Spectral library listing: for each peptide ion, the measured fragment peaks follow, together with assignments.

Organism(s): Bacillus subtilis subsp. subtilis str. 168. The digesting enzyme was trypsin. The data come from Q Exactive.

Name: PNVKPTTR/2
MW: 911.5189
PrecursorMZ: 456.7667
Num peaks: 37
110.072 18
112.087 7 immonium R-NH3
115.087 17
116.071 10
129.102 63
130.087 5
136.077 8
138.056 5
147.113 26
154.057 5
158.092 30 y(1)-NH3+
160.865 5
166.113 5
167.081 5
175.119 100 y(1)+
186.124 8
197.128 7
206.058 5
212.103 70 b(2)+
215.114 14
244.166 16
254.151 12
311.173 12 b(3)+
337.513 6
358.443 6
362.225 8
399.236 49 y(7)-H2O++
408.243 6 y(7)++
428.209 25
438.248 38
439.228 59
474.267 52 y(4)+
521.666 5
602.362 28 y(5)+
701.430 27 y(6)+
815.475 12 y(7)+
836.881 5
Confidence: 0.99

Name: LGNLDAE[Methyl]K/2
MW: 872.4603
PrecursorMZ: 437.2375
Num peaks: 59
102.056 7
104.017 4
116.071 14
120.082 23
129.103 39 y(1)-H2O+
130.086 17 y(1)-NH3+
136.076 100
142.123 4
143.118 36 a(2)+
147.113 25 y(1)+
166.086 4
171.113 38 b(2)+
173.130 7
173.231 3
175.120 29
183.113 10
185.165 24
187.109 4
187.145 22
192.102 39
197.128 7
200.140 9
201.087 4
201.123 11
202.085 4
211.876 19
214.153 3
215.139 18
228.135 9
237.124 29
240.134 11
247.108 11
265.120 10
272.161 10 y(2)-H2O+
275.207 8
285.156 16 b(3)+
290.171 12 y(2)+
300.156 11 int. LDA
303.216 25
343.163 6 int. NLD
349.425 4
361.211 24 y(3)+
363.178 5
446.220 13
471.221 5
471.328 7
476.235 20 y(4)+
507.284 4
510.218 16
545.290 38
547.281 9
589.318 11 y(5)+
609.286 16
646.338 15
660.364 22
703.362 18 y(6)+
710.326 8
743.362 10 y(7)-NH3+
760.386 99 y(7)+
Confidence: 0.90

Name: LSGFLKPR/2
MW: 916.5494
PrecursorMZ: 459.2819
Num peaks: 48
120.081 32 immonium F
125.108 4
128.107 2
129.102 16
145.061 2 int. SG
155.118 6
158.092 1 y(1)-NH3+
167.056 1
173.129 31 a(2)+
175.119 8 y(1)+
177.103 10 int. GF-CO
183.113 5 b(2)-H2O+
186.087 1
201.124 19 b(2)+
205.097 4 int. GF
212.141 1
225.043 1
233.165 3
239.095 1
240.134 14 b(3)-H2O+
242.187 4 int. LK
247.108 1
255.145 3 y(2)-NH3+
257.177 4 y(4)++
258.146 4 b(3)+
264.134 2
272.172 28 y(2)+
292.129 11 int. SGF
299.062 1
318.181 2 int. GFL
377.219 10 a(4)+
383.239 1 y(3)-NH3+
387.202 1 b(4)-H2O+
393.733 2 y(7)-H2O++
400.267 31 y(3)+
405.211 4 b(4)+
407.731 1
450.274 1 parent-H2O++
496.322 1 y(4)-NH3+
513.352 45 y(4)+
593.381 1
660.420 20 y(5)+
717.442 74 y(6)+
786.463 2 y(7)-H2O+
787.448 2 y(7)-NH3+
804.473 100 y(7)+
814.454 3
917.557 13 parent+
Confidence: 0.99